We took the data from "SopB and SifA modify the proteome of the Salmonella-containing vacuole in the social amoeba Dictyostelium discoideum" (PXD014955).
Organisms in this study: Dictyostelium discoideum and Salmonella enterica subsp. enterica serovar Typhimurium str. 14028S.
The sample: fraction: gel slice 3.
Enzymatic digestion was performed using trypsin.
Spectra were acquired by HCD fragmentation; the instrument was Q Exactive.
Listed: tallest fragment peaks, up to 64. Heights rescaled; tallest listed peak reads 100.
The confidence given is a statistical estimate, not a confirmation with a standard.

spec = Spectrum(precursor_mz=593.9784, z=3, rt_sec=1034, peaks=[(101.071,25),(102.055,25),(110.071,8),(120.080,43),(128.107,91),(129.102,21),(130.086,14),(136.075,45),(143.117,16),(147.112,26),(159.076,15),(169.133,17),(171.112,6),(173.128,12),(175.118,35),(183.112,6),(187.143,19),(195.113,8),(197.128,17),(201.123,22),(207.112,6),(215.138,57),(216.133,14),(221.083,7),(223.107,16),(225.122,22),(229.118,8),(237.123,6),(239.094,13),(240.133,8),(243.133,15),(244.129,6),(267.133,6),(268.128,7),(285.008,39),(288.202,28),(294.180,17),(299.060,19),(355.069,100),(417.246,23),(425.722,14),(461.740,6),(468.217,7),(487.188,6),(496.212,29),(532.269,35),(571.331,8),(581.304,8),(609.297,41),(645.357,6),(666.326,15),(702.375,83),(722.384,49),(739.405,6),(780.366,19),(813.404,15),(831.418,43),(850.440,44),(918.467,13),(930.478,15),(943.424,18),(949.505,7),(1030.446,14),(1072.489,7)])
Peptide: (cam)-SVDHILQVEGLDELR
Probability: 0.40
Alternatives: SVDH(cam)ILQVEGLDELR - 0.15; SVD(cam)HILQVEGLDELR - 0.10
The peaks do not settle the modification site.
Neutral mass: 1778.913 Da
Fragment ions, assuming the first:
175.12,y1
288.20,y2
417.25,y3
532.27,y4
645.36,y5
702.38,y6
831.42,y7
930.48,y8
244.13,b2
496.21,b4
609.30,b5
722.38,b6
850.44,b7
425.72,b7^2
949.51,b8
813.40,y7-18
216.13,a2
468.22,a4
581.30,a5
101.07,imm Q
102.06,imm E
110.07,imm H